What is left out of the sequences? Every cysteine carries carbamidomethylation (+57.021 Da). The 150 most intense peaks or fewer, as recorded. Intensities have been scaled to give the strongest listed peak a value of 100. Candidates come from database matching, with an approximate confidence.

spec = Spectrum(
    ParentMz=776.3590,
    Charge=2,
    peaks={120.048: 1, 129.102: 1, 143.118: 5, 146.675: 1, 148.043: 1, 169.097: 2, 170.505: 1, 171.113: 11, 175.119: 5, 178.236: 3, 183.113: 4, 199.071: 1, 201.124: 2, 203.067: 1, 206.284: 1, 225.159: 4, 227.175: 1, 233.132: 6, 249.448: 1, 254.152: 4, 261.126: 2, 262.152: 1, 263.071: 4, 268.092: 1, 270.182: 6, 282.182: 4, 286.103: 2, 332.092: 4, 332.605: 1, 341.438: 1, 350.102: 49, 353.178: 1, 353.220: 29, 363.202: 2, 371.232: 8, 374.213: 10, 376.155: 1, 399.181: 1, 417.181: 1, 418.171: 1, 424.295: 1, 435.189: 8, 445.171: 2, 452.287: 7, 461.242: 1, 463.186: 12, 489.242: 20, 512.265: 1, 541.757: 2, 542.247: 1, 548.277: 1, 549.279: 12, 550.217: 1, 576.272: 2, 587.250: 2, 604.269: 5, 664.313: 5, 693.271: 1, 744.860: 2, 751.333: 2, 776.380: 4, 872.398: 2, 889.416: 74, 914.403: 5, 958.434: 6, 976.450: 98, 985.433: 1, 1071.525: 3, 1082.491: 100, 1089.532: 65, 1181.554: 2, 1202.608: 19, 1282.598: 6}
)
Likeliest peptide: SDM[+15.9949]ILSPQDWTSR
Posterior probability: 0.99
Elemental formula: C65H102N18O24S; Monoisotopic mass: 1550.7035 Da; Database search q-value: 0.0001; From protein: Protein arginine N-methyltransferase (LOC113492573, A0A7E5VC63); Observed mass: 1550.703 Da
Labelled peaks:
* 976.450 = y8
* 889.416 = y7
* 1089.532 = y9
* 350.102 = b3
* 489.242 = internal-DM[+15.9949]IL
* 1202.608 = y10
* 463.186 = b4
* 549.279 = y4
* 374.213 = internal-M[+15.9949]IL
* 435.189 = a4
* 233.132 = internal-M[+15.9949]I-CO
* 958.434 = y8-H2O
* 175.119 = y1
* 332.092 = b3-H2O
* 263.071 = internal-DM[+15.9949]
* 183.113 = internal-LS-H2O
* 1071.525 = y9-H2O
* 261.126 = internal-M[+15.9949]I
* 576.272 = b5
* 201.124 = internal-LS
* 872.398 = y7-NH3
* 286.103 = b3-CH4SO
* 445.171 = b4-H2O
* 363.202 = y3
* 461.242 = internal-M[+15.9949]ILS
* 985.433 = b9-H2O
* 548.277 = a5
* 227.175 = internal-IL
* 203.067 = b2
* 376.155 = internal-DM[+15.9949]I
* 262.152 = y2

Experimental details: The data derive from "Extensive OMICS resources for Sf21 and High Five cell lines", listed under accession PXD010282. Species in the dataset: Spodoptera frugiperda and Trichoplusia ni. Conditions of this sample: strain: High Five; material: cells; extract: tryptic peptides, high pH reversed-phase prefractionated; method: MaxQuant Andromeda peak list, HCD FTMS. Protein digestion was performed with trypsin. Fragment m/z values are singly charged equivalents where a charge could be assigned, and as recorded otherwise.